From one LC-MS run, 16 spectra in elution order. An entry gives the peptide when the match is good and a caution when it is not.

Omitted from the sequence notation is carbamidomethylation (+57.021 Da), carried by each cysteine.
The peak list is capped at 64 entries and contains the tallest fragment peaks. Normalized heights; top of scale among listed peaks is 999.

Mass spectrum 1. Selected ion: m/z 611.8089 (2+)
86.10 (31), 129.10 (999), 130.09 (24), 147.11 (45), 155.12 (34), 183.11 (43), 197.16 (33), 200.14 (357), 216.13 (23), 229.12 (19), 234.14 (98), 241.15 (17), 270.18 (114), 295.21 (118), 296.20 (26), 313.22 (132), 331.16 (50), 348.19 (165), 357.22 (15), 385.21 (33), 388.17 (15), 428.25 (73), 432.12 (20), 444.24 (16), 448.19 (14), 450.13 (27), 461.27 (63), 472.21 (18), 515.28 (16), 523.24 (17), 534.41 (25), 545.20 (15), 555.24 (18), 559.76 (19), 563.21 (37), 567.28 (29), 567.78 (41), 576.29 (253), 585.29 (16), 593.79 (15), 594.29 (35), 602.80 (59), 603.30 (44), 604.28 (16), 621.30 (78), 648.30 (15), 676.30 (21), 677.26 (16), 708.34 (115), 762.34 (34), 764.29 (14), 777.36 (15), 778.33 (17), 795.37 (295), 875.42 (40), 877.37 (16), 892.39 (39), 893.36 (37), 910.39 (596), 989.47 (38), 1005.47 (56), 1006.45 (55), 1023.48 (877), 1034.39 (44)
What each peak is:
y1: 147.11
y2: 234.14
y3: 348.19
y4: 461.27
y5: 621.30
y6: 708.34
y7: 795.37
y8: 910.39
y9: 1023.48
y10^2: 576.29
b2: 200.14
b3: 313.22
b4: 428.25
b5: 515.28
b7: 762.34
b8: 875.42
b9: 989.47
y1-H2O: 129.10
y1-NH3: 130.09
y2-H2O: 216.13
y3-NH3: 331.16
y4-NH3: 444.24
y5-NH3: 604.28
y7-H2O: 777.36
y8-H2O: 892.39
y8-NH3: 893.36
y9-H2O: 1005.47
y9-NH3: 1006.45
y10-H2O^2: 567.28
y10-NH3^2: 567.78
b2-NH3: 183.11
b3-H2O: 295.21
b3-NH3: 296.20
b6-NH3: 585.29
parent-H2O^2: 602.80
parent-NH3^2: 603.30
internal-LD: 229.12
internal-KLD: 357.22
internal-CIN: 388.17
internal-SSCI: 448.19
internal-DSSC: 450.13
Imm-L/I: 86.10
Potential peptides:
1) AKLDSSCINSK (99%)
Modified residues: only the fixed ones
Calculated monoisotopic mass: 1221.6023 Da
Precursor error: +0.7 ppm
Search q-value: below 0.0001
From protein: Uncharacterized protein (KIW84_064008, A0A9D4WBJ9)

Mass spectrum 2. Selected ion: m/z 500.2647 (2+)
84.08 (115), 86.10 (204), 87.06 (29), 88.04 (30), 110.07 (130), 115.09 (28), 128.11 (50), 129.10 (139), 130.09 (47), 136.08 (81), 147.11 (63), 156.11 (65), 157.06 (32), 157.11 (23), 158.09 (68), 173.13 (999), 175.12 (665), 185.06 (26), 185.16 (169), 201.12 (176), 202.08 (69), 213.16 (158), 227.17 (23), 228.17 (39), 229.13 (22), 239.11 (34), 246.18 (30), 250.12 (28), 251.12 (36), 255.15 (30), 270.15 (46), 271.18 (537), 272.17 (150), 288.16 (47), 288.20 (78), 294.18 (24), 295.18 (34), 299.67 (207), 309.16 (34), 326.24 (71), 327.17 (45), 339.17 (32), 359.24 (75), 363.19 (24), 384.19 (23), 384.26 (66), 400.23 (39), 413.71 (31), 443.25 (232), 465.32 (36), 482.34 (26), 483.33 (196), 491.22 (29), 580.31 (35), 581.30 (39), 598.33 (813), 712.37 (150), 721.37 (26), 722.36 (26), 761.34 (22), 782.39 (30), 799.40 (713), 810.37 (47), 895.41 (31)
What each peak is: none
Potential peptides: no confident match

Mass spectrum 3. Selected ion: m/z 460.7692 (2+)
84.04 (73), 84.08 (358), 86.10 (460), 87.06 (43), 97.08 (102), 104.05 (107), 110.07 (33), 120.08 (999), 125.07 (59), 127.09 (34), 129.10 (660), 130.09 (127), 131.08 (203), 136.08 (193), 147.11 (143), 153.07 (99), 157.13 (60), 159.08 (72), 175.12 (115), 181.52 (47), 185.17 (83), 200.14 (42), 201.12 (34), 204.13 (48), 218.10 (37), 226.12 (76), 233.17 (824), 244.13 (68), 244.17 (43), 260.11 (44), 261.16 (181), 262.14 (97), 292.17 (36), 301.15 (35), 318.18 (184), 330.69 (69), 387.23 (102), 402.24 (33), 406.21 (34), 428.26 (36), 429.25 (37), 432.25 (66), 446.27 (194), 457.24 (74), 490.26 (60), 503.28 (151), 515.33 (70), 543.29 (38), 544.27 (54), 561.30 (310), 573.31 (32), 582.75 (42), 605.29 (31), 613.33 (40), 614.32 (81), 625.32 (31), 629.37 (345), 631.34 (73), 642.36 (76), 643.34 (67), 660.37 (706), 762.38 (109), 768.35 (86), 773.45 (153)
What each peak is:
y1: 175.12
y3: 402.24
y4: 515.33
y5: 629.37
b2: 292.17
b3: 406.21
Imm-K-NH3: 84.08
Imm-L/I: 86.10
Imm-N: 87.06
Imm-Y: 136.08
Potential peptides:
1) YKNIINR (40%)
2) KYNIQVR (15%)
Different peptides fit this precursor.

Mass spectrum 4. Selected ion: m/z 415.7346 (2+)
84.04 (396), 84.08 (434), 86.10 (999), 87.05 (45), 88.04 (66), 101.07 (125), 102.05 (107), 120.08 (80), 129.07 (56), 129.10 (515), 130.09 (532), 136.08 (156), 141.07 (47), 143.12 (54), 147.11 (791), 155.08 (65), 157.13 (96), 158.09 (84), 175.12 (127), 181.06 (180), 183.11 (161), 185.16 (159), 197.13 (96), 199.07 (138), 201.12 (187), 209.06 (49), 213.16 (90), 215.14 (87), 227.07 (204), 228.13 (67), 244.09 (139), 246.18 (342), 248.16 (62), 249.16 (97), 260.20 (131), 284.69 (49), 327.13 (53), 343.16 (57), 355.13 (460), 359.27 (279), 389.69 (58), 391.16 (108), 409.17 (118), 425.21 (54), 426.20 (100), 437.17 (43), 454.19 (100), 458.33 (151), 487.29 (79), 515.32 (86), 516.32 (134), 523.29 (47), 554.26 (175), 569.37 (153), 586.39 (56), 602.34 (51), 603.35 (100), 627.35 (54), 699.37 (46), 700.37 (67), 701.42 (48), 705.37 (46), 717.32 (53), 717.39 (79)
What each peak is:
y1: 147.11
y2: 246.18
y3: 359.27
y4: 458.33
y5: 586.39
y6: 701.42
y1-H2O: 129.10
y1-NH3: 130.09
y5-NH3: 569.37
b2-H2O: 227.07
b3-H2O: 355.13
b4-H2O: 454.19
a1: 102.05
internal-VL-CO: 185.16
internal-VL: 213.16
internal-QV: 228.13
internal-DQ: 244.09
internal-DQV: 343.16
Imm-E-H2O: 84.04
Imm-K-NH3: 84.08
Imm-L/I: 86.10
Imm-D: 88.04
Imm-Q: 101.07
Potential peptides:
1) EDQVLVK (98%)
Modified residues: none
Calculated monoisotopic mass: 829.4545 Da
Precursor error: +0.1 ppm
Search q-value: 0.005
From protein: Enoyl reductase (ER) domain-containing protein (KIW84_043701, A0A9D4XEI3)

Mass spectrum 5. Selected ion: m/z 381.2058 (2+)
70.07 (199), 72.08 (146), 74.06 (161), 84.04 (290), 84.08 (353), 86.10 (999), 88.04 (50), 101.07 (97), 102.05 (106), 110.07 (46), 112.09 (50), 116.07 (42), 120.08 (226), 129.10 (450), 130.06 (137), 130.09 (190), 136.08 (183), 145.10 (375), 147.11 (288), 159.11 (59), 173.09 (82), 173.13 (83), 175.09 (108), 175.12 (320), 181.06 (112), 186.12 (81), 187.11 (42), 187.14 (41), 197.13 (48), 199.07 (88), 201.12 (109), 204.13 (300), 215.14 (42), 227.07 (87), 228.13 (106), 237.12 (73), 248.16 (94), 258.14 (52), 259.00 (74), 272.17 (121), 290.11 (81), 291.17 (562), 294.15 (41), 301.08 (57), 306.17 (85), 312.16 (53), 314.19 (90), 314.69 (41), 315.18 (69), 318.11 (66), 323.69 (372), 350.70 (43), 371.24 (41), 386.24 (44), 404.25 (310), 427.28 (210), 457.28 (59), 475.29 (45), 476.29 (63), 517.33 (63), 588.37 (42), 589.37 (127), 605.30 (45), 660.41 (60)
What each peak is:
y1: 147.11
y2: 204.13
y3: 291.17
y4: 404.25
y5: 517.33
y1-H2O: 129.10
y1-NH3: 130.09
y2-H2O: 186.12
y2-NH3: 187.11
y4-H2O: 386.24
b2-H2O: 227.07
a1: 102.05
internal-LSG: 258.14
Imm-E-H2O: 84.04
Imm-K-NH3: 84.08
Imm-L/I: 86.10
Imm-D: 88.04
Potential peptides:
1) EDILSGK (95%)
Modified residues: none
Calculated monoisotopic mass: 760.3967 Da
Precursor error: +0.5 ppm
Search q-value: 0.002

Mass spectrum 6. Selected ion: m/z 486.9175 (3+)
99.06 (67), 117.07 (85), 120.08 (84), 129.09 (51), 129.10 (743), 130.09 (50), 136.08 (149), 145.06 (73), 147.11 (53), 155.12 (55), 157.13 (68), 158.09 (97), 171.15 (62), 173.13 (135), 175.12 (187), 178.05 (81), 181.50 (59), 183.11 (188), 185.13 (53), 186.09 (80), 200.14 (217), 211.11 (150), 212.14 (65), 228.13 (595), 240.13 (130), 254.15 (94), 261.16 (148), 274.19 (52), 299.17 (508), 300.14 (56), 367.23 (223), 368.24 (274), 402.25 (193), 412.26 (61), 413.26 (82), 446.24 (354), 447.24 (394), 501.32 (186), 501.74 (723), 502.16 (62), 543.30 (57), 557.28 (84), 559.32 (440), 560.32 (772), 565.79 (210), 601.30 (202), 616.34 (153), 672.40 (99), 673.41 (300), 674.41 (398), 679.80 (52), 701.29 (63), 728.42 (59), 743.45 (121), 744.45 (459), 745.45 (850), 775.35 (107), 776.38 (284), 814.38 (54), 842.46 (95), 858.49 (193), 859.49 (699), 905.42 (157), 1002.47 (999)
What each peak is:
y1: 175.12
y2: 274.19
y3: 402.25
y4: 501.32
y5: 616.34
y6: 776.38
y7: 905.42
y8: 1002.47
y8^2: 501.74
y9^2: 565.79
y10^2: 601.30
b2: 145.06
y1-NH3: 158.09
b3-H2O: 240.13
a2: 117.07
internal-PECD: 502.16
Potential peptides:
1) GSLAKPECDVQVR (99%)
Modified residues: only the fixed ones
Calculated monoisotopic mass: 1457.7297 Da
Precursor error: +0.7 ppm
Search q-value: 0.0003
From protein: Translocation and assembly module TamB C-terminal domain-containing protein (KIW84_060839, A0A9D4W2I9)

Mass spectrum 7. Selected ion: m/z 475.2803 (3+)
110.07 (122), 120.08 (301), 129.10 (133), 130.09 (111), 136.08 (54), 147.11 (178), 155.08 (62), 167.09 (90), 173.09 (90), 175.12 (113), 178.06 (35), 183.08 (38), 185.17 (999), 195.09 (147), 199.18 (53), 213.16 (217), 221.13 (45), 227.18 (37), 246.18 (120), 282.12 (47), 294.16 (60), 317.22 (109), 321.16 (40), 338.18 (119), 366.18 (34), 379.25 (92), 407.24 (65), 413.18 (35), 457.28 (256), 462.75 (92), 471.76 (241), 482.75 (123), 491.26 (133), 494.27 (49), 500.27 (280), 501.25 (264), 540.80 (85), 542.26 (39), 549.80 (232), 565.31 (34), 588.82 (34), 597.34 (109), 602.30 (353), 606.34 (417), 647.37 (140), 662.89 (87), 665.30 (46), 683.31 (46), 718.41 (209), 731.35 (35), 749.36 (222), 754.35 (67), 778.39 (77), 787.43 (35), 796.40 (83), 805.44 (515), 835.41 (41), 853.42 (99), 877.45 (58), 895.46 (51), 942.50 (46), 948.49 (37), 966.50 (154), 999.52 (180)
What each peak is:
y1: 147.11
y2: 246.18
y3: 317.22
y7: 647.37
y8: 718.41
y9: 805.44
y10: 942.50
y10^2: 471.76
y11: 999.52
y11^2: 500.27
y12^2: 549.80
y13^2: 606.34
y14^2: 662.89
b2: 213.16
y1-H2O: 129.10
y1-NH3: 130.09
y9-H2O: 787.43
y10-H2O^2: 462.75
y11-H2O^2: 491.26
y12-H2O^2: 540.80
y13-H2O^2: 597.34
a2: 185.17
internal-GH-CO: 167.09
internal-GH: 195.09
internal-IL-CO: 199.18
internal-IL: 227.18
internal-GHS: 282.12
internal-VGH: 294.16
internal-LVGH: 407.24
Imm-H: 110.07
Potential peptides:
1) VILVGHSAGSSVAVK (99%)
Modified residues: none
Calculated monoisotopic mass: 1422.8195 Da
Precursor error: -0.3 ppm
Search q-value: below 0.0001
From protein: AB hydrolase-1 domain-containing protein (KIW84_052192, A0A9D4WPN5)

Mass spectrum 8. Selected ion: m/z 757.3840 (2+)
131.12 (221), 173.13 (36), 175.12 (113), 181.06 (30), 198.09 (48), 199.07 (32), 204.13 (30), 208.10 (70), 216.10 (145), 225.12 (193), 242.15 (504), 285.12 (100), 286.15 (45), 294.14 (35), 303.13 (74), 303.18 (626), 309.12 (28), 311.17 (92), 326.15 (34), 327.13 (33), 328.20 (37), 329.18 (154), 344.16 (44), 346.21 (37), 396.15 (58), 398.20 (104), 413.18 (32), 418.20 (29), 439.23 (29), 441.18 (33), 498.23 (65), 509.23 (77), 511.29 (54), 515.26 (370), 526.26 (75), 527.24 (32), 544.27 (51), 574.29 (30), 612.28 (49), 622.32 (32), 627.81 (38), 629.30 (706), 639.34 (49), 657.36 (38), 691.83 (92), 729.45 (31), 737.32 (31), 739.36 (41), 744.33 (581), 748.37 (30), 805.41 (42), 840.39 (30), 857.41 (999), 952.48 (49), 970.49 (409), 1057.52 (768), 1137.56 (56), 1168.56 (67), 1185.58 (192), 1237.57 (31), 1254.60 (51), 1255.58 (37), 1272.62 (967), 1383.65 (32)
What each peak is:
y1: 175.12
y2: 303.18
y3: 418.20
y4: 515.26
y5: 629.30
y6: 744.33
y7: 857.41
y8: 970.49
y9: 1057.52
y10: 1185.58
y11: 1272.62
b2: 242.15
b3: 329.18
b5: 544.27
b6: 657.36
y2-NH3: 286.15
y4-NH3: 498.23
y5-NH3: 612.28
y8-H2O: 952.48
y10-NH3: 1168.56
y11-H2O: 1254.60
y11-NH3: 1255.58
y11-H2O^2: 627.81
y12-NH3: 1383.65
y12-H2O^2: 691.83
b2-NH3: 225.12
b3-H2O: 311.17
b4-H2O: 439.23
b5-H2O: 526.26
b5-NH3: 527.24
b6-H2O: 639.34
internal-QS-H2O: 198.09
internal-QS: 216.10
internal-SQS-H2O: 285.12
internal-SQS: 303.13
internal-QSQ-H2O: 326.15
internal-DNP: 327.13
internal-QSQ: 344.16
Potential peptides:
1) LQSQSIIDNPDQR (99%)
Modified residues: none
Calculated monoisotopic mass: 1512.7532 Da
Precursor error: +0.1 ppm
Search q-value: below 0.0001
From protein: Canalicular multispecific organic anion transporter 1 (KIW84_013641, A0A9D5GY39)

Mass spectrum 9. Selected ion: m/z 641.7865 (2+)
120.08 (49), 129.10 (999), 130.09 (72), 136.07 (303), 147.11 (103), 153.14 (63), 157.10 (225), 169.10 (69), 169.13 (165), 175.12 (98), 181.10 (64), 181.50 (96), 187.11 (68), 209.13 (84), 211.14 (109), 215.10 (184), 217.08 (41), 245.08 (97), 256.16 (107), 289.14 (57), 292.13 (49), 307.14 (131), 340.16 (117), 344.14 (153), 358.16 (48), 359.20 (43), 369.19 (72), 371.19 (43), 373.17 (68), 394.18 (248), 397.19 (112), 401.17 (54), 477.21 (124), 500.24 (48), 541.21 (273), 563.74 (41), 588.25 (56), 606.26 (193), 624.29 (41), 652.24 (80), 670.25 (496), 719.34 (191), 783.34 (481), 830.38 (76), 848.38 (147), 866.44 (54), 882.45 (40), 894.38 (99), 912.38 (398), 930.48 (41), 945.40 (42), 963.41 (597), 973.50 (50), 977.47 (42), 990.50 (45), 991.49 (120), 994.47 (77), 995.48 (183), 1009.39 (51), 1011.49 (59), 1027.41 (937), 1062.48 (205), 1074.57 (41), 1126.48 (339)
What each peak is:
y1: 147.11
y2: 307.14
y3: 394.18
y4: 541.21
y5: 670.25
y6: 783.34
y7: 912.38
y8: 1027.41
y9: 1126.48
y9^2: 563.74
b2: 157.10
b3: 256.16
b4: 371.19
b5: 500.24
y1-NH3: 130.09
y4-CH4SO: 477.21
y5-CH4SO: 606.26
y5-H2O: 652.24
y6-CH4SO: 719.34
y7-CH4SO: 848.38
y7-H2O: 894.38
y8-CH4SO: 963.41
y8-H2O: 1009.39
y9-CH4SO: 1062.48
a2: 129.10
internal-VD-CO: 187.11
internal-VD: 215.10
internal-DE-CO: 217.08
internal-DE: 245.08
internal-VDE: 344.14
internal-DEL: 358.16
Potential peptides:
1) GVVDELEM[Oxidation]SCK (99%)
Modified residues: oxidation on M8
Calculated monoisotopic mass: 1281.5581 Da
Precursor error: +0.3 ppm
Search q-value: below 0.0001
From protein: Uncharacterized protein (KIW84_064008, A0A9D4WBJ9)

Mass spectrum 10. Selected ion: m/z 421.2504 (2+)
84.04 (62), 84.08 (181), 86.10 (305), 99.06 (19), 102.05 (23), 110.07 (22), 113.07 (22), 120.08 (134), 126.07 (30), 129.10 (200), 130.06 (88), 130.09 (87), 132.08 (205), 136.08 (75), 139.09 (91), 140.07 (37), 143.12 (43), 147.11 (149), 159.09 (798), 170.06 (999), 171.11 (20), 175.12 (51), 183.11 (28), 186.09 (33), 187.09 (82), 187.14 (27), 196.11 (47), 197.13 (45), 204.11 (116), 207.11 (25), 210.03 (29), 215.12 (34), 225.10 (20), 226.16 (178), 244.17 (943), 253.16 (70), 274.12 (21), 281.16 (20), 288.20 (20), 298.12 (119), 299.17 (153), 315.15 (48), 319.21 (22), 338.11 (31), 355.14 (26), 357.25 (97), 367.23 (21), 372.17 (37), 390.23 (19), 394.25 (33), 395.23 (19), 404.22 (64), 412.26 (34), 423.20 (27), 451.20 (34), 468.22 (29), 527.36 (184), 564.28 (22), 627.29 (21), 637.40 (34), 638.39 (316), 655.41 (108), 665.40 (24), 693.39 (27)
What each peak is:
y1: 147.11
y2: 244.17
y3: 357.25
y5: 527.36
y6: 655.41
b2: 315.15
b3: 372.17
y1-H2O: 129.10
y1-NH3: 130.09
y2-H2O: 226.16
y6-NH3: 638.39
b2-NH3: 298.12
b3-NH3: 355.14
b4-NH3: 468.22
internal-GL-CO: 143.12
internal-GL: 171.11
internal-QG: 186.09
internal-QGL: 299.17
internal-QGLL: 412.26
Imm-Q-NH3: 84.04
Imm-K-NH3: 84.08
Imm-L/I: 86.10
Imm-W: 159.09
Potential peptides:
1) WQGLLPK (99%)
Modified residues: none
Calculated monoisotopic mass: 840.4858 Da
Precursor error: +0.6 ppm
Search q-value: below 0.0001
From protein: Phosphotransferase (KIW84_011206, A0A9D4YPW2)

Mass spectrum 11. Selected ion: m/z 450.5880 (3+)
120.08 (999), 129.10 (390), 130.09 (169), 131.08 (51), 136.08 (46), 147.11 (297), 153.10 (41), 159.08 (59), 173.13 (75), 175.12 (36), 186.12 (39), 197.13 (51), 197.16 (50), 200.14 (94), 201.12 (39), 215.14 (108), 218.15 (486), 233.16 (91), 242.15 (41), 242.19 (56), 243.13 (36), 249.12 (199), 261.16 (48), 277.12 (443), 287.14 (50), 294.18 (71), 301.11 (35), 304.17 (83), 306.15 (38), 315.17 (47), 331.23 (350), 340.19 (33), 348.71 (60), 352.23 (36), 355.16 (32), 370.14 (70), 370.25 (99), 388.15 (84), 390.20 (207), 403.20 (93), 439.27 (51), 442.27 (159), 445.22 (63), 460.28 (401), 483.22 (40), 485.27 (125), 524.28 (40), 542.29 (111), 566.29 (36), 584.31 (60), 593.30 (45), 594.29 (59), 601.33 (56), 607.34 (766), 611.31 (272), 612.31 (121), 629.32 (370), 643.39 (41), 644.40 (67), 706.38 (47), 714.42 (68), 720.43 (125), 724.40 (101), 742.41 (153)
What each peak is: none
Potential peptides: not identified
Seems to contain ions of: KLQDGSLFEIAK [z=3] - y1 147.11, y2 218.15, b2 242.19, y3 331.23, b3 370.25, y4 460.28, b4 485.27, b5 542.29, y5 607.34, b6 629.32, y6 720.43, b7 742.41

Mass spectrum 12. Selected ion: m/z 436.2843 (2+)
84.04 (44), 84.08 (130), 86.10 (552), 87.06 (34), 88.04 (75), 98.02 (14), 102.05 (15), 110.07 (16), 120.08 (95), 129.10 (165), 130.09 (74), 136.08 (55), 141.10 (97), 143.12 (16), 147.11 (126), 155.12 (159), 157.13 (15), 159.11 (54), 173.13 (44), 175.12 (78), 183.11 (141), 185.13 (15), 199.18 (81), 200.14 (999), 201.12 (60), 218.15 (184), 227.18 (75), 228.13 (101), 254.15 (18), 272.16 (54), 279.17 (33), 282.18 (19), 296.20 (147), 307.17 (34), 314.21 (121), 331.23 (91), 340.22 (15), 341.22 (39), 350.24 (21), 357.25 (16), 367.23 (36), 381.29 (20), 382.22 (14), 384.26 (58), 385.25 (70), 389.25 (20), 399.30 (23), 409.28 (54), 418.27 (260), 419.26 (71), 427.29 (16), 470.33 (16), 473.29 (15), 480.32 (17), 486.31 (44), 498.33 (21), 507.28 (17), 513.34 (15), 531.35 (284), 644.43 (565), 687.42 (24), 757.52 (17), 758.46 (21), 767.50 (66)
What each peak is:
y1: 147.11
y2: 218.15
y3: 331.23
y4: 418.27
y5: 531.35
y6: 644.43
y7: 757.52
b2: 228.13
b3: 341.22
y1-H2O: 129.10
y1-NH3: 130.09
y2-NH3: 201.12
y3-NH3: 314.21
y5-H2O: 513.34
a1: 87.06
a2: 200.14
internal-LA-CO: 157.13
internal-LA: 185.13
internal-IL-CO: 199.18
internal-IL: 227.18
internal-SLA-H2O: 254.15
internal-SLA: 272.16
internal-LSLA: 385.25
internal-ILLS: 427.29
Imm-K-NH3: 84.08
Imm-L/I: 86.10
Potential peptides:
1) NILLSLAK (99%)
Modified residues: none
Calculated monoisotopic mass: 870.5539 Da
Precursor error: +0.2 ppm
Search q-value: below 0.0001

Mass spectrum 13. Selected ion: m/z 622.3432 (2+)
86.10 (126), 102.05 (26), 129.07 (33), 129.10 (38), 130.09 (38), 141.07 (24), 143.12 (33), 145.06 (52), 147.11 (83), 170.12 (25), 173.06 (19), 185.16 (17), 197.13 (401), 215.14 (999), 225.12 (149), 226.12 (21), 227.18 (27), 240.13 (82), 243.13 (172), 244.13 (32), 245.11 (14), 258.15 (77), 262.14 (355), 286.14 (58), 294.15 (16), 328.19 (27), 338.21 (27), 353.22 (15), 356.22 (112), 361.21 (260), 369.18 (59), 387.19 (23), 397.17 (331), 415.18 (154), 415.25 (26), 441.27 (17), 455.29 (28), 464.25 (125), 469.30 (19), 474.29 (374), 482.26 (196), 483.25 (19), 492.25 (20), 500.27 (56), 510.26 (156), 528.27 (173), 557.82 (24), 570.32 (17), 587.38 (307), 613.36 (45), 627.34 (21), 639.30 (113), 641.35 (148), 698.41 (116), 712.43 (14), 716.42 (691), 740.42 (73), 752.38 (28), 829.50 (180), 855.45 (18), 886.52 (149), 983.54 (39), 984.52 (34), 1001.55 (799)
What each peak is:
y1: 147.11
y6: 716.42
y7: 829.50
y7^2: 415.25
b2: 173.06
b3: 286.14
b4: 415.18
b5: 528.27
b6: 627.34
b8: 855.45
y1-H2O: 129.10
y1-NH3: 130.09
y6-H2O: 698.41
b4-H2O: 397.17
b5-H2O: 510.26
a2: 145.06
a3: 258.15
a4: 387.19
a5: 500.27
internal-IVD: 328.19
internal-LEI-H2O: 338.21
internal-LEI: 356.22
internal-IVDL: 441.27
internal-LEIV: 455.29
Imm-L/I: 86.10
Imm-E: 102.05
Potential peptides:
1) DGLEIVDLEIK (55%)

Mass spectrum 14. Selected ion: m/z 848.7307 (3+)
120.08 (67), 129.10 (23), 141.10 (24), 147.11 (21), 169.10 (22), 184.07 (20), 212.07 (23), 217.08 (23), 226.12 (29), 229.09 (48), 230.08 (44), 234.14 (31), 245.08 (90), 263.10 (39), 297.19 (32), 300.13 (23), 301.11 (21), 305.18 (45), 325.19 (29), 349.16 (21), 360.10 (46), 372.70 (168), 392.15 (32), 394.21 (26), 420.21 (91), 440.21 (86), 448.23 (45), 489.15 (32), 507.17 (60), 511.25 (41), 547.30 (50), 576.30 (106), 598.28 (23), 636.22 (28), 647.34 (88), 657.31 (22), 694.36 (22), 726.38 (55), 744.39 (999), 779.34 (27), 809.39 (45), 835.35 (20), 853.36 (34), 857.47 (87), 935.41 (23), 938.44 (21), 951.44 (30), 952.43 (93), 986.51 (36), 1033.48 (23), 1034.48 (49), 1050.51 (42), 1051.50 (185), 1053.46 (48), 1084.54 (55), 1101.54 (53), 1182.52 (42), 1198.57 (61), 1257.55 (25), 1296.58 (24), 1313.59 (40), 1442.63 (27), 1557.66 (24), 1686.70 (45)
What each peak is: none
Potential peptides: not identified
Seems to contain ions of: NNAGFPHNVVFDEDEIPAGVDASK [z=3] - y1 147.11, b2 229.09, y2 234.14, b3 300.13, y3 305.18, y4 420.21, y6 576.30, y7 647.34, y8 744.39, y9 857.47, b9 951.44, y10 986.51, b10 1050.51, y11 1101.54

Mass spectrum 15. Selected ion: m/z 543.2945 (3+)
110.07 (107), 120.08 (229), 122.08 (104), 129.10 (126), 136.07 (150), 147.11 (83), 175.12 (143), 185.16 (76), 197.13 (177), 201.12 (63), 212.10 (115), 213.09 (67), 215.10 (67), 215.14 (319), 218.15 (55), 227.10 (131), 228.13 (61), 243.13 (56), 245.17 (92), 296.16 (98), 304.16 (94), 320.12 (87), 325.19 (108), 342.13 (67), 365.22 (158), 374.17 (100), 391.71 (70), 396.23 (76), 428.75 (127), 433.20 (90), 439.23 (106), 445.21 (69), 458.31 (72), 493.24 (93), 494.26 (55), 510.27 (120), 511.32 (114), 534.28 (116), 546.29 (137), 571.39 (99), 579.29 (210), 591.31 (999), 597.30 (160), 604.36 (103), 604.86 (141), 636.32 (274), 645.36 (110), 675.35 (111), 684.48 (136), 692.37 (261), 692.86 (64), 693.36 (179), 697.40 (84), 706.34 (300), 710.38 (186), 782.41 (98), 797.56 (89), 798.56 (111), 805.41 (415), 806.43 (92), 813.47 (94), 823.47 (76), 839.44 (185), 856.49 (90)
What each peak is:
y1: 147.11
y2: 218.15
y3: 365.22
y4: 494.26
y5: 591.31
y5^2: 296.16
y6: 706.34
y7: 805.41
b2: 212.10
b4: 439.23
b5: 510.27
b6: 597.30
b7: 710.38
b8: 823.47
y1-H2O: 129.10
y2-NH3: 201.12
b5-NH3: 493.24
b6-H2O: 579.29
b7-H2O: 692.37
b7-NH3: 693.36
internal-DP: 213.09
internal-VD: 215.10
internal-PE: 227.10
internal-NL: 228.13
internal-PNL: 325.19
internal-DPE: 342.13
internal-PEF: 374.17
internal-PNLA: 396.23
internal-PEFA: 445.21
Imm-F: 120.08
Potential peptides:
1) NPNLASLIVDPEFAK (99%)
Modified residues: none
Calculated monoisotopic mass: 1626.8617 Da
Precursor error: -0.0 ppm
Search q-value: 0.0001
From protein: 6-phosphogluconate dehydrogenase, decarboxylating (KIW84_070766, A0A9D4VGJ8)

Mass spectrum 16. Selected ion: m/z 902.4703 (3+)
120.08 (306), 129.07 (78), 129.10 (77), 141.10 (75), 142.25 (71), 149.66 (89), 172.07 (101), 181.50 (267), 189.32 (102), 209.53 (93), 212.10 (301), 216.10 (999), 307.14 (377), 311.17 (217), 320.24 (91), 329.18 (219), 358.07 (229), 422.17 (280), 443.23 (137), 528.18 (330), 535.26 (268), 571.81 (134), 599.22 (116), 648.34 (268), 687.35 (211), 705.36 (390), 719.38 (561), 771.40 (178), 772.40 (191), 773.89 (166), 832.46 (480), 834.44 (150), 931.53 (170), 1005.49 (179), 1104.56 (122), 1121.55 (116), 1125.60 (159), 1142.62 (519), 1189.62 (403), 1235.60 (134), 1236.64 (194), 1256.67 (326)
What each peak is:
y2: 307.14
y3: 422.17
y4: 535.26
y5: 648.34
y6: 719.38
y7: 832.46
y8: 931.53
y10: 1142.62
y10^2: 571.81
y11: 1256.67
y14^2: 772.40
b2: 216.10
b3: 329.18
b7: 771.40
y1-H2O: 129.10
y10-NH3: 1125.60
b3-H2O: 311.17
internal-NP: 212.10
internal-PPTF: 443.23
internal-PPTFPF: 687.35
Imm-F: 120.08
Potential peptides:
1) TNIPPTFPFFTSVNPNVIALLDCK (99%)
Modified residues: only the fixed ones
Calculated monoisotopic mass: 2704.3935 Da
Precursor error: -1.6 ppm
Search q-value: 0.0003
From protein: Uncharacterized protein (KIW84_057316, A0A9D5ANP0)

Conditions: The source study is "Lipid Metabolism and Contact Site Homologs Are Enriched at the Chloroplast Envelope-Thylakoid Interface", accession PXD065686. Organism: Lathyrus oleraceus. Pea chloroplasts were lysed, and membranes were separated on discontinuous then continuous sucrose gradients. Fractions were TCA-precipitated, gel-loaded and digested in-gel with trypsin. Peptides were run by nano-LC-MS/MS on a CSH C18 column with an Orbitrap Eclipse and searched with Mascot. Experimental condition: material: chloroplast membrane fraction; extract: sucrose gradient membrane fraction, in-gel tryptic digest. Digestion was done with trypsin. Instrument: Orbitrap Eclipse.